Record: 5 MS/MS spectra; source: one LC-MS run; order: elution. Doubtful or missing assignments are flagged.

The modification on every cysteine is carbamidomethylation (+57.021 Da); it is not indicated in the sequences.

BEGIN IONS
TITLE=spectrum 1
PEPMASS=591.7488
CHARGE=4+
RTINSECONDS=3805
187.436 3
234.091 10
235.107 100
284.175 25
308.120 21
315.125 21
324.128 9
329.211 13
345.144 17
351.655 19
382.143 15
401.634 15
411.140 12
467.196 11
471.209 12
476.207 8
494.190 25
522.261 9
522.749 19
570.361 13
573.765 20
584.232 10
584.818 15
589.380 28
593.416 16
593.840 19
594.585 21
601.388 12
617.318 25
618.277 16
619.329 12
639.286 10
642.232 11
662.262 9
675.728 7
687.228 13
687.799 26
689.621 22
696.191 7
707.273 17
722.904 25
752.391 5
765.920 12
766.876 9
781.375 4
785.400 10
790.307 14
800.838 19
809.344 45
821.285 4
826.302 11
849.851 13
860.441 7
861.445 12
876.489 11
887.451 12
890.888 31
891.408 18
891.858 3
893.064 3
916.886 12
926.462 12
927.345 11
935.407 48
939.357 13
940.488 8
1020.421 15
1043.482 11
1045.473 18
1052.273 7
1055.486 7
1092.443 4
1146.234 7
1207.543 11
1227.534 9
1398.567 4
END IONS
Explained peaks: 284.175 [y2+ +HK] | 617.318 [y4+ +FW] | 573.765 [y8++] | 639.286 [y9++ +M] | 687.799 [y10++ +P] | 809.344 [y12++ +NE] | 890.888 [y13++ +Y] | 584.232 [b5+] | 800.838 [y12-NH3++] | 939.357 [b15-NH3++] | 235.107 [a2+] | 494.190 [int(SYNE)]
Candidates:
1. DFAYSYNEPMHNDYFWHK	strong
Mass error: -3.4 ppm
Matched intensity: 30%
Bonds covered: 7 of 17

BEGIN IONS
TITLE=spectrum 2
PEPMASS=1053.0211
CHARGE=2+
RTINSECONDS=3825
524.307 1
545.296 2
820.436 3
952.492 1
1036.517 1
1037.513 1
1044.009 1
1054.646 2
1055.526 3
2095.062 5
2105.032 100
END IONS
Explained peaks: 545.296 [b5+] | 1037.513 [b9+] | 1044.009 [p-H2O++] | 2105.032 [p+]
Candidates:
1. SDKITYLTDIGSESGDLYK	weak

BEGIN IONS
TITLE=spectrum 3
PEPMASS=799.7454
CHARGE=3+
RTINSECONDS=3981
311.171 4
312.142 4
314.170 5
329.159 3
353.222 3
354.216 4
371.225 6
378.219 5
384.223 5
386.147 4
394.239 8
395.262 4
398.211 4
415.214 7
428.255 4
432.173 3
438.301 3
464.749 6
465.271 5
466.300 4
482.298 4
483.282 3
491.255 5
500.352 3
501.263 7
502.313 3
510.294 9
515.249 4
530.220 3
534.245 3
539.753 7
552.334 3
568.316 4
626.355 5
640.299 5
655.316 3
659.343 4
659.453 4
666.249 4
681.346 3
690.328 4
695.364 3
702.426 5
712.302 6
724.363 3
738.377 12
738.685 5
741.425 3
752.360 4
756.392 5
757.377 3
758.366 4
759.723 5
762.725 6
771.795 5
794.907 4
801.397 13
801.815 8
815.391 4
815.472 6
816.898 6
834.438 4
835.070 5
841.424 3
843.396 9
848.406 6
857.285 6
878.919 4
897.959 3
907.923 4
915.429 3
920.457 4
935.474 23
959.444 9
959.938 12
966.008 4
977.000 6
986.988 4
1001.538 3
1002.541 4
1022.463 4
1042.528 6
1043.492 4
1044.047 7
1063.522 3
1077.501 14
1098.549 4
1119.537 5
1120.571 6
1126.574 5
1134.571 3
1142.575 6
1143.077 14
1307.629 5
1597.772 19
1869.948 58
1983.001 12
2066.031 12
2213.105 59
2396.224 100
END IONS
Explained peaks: 815.472 [y7+] | 1001.538 [y9+ +GE] | 501.263 [y9++] | 758.366 [y13++] | 878.919 [y15++ +QL] | 1869.948 [y16+ +L] | 935.474 [y16++] | 1983.001 [y17+ +L] | 1042.528 [y18++ +T] | 695.364 [y18+++] | 2213.105 [y19+ +E] | 738.377 [y19+++] | 1142.575 [y20++ +A] | 314.170 [b3+ +LAE] | 415.214 [b4+ +T] | 510.294 [b9++] | 2066.031 [y18-H2O+] | 1098.549 [y19-NH3++] | 1002.541 [y9+ iso1] | 1143.077 [y20++ iso1]
Candidates:
1. LAETLLQLHDDFGENPDKTLK	very strong
Mass error: -3.3 ppm
Matched intensity: 34%
Bonds covered: 10 of 20
From protein: cAMP-binding domain of CRP or a regulatory subunit of cAMP-dependent protein kinases (SAMN05444388_105278, A0A1M5P8Y2)

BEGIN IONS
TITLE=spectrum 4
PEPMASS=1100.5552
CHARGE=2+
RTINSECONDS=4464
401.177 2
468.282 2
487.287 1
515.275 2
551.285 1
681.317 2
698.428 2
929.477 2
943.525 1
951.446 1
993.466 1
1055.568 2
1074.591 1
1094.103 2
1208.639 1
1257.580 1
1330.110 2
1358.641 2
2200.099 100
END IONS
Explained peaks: 943.525 [y8+] | 1208.639 [y10+ +HQ] | 401.177 [b4+] | 1257.580 [b11+] | 468.282 [y4-H2O+] | 2200.099 [p+]
Candidates:
1. NTQGLSDYLHQVFPNEPLK	weak

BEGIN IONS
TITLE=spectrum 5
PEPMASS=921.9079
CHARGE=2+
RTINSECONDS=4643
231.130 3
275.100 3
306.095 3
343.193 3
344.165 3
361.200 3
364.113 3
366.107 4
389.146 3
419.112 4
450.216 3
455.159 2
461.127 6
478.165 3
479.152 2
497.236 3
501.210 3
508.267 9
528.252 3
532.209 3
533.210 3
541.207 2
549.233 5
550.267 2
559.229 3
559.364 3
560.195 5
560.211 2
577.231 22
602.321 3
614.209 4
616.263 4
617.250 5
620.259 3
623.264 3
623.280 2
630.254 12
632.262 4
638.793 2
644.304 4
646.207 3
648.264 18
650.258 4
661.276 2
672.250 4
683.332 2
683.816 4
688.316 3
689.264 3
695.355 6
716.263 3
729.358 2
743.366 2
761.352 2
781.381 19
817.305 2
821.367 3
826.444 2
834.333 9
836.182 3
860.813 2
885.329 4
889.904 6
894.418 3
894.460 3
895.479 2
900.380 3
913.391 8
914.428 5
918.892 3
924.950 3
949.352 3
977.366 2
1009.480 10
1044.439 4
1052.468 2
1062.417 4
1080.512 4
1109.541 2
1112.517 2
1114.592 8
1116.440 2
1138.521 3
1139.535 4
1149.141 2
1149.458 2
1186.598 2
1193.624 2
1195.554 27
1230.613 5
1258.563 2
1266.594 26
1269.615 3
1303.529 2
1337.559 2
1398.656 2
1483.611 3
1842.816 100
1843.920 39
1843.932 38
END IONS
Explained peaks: 361.200 [y2+ +WR] | 508.267 [y3+ +F] | 781.381 [y5+ +SW] | 894.460 [y6+ +L] | 1009.480 [y7+ +D] | 1138.521 [y8+ +E] | 1195.554 [y9+ +G] | 1266.594 [y10+ +A] | 683.332 [y11++ +V] | 364.113 [b3+ +SM[Oxidation]E] | 478.165 [b4+ +N] | 577.231 [b5+ +V] | 648.264 [b6+ +A] | 834.333 [b8+ +GE] | 949.352 [b9+ +D] | 1149.458 [b11+ +LS] | 461.127 [b4-NH3+] | 559.229 [b5-H2O+] | 560.195 [b5-NH3+] | 630.254 [b6-H2O+] | 817.305 [b8-NH3+] | 1044.439 [b10-H2O+] | 549.233 [a5+] | 889.904 [p-CH4SO++] | 913.391 [p-NH3++] | 1842.816 [p+]
Candidates:
1. SM[Oxidation]ENVAGEDLSWFWR	very strong
Mass error: -1.6 ppm
Matched intensity: 51%
Bonds covered: 11 of 14

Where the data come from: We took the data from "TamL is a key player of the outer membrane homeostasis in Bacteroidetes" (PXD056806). Origin (species): Flavobacterium johnsoniae. Sample details: medium: CYE medium. Digestion of the proteins employed trypsin. The mass spectrometer was timsTOF Pro.